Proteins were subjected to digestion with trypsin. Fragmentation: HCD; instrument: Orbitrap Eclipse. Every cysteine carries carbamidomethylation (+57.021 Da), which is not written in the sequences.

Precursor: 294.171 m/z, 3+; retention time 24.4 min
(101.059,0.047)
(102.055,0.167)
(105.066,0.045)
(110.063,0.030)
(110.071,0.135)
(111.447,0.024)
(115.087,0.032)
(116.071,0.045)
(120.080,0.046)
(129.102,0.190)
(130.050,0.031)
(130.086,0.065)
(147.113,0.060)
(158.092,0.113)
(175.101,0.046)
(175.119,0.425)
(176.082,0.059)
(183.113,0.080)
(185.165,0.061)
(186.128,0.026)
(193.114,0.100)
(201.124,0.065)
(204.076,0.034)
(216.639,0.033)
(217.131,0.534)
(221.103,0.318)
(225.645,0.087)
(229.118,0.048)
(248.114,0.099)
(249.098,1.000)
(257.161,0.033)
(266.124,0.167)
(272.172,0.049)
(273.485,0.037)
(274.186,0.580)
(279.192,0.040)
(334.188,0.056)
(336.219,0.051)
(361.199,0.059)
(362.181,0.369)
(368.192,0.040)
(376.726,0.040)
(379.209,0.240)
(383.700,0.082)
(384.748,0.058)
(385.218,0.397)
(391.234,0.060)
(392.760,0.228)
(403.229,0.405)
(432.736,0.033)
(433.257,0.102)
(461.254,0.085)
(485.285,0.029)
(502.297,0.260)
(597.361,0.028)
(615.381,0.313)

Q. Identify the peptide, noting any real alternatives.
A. QHLVEVR (0.99)

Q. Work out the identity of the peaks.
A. imm. E at 102.055; imm. H at 110.071; y1-17 at 158.092; y1 at 175.119; y3-18^2+ at 193.114; internal VE-28 at 201.124; internal VE at 229.118; b2-18 at 248.114; b2-17 at 249.098; y2-17 at 257.161; b2 at 266.124; y2 at 274.186; b3-18 at 361.199; b3-17 at 362.181; y6^2+ at 376.726; b3 at 379.209; y3-18 at 385.218; y3 at 403.229; b4-17 at 461.254; y4 at 502.297; y5 at 615.381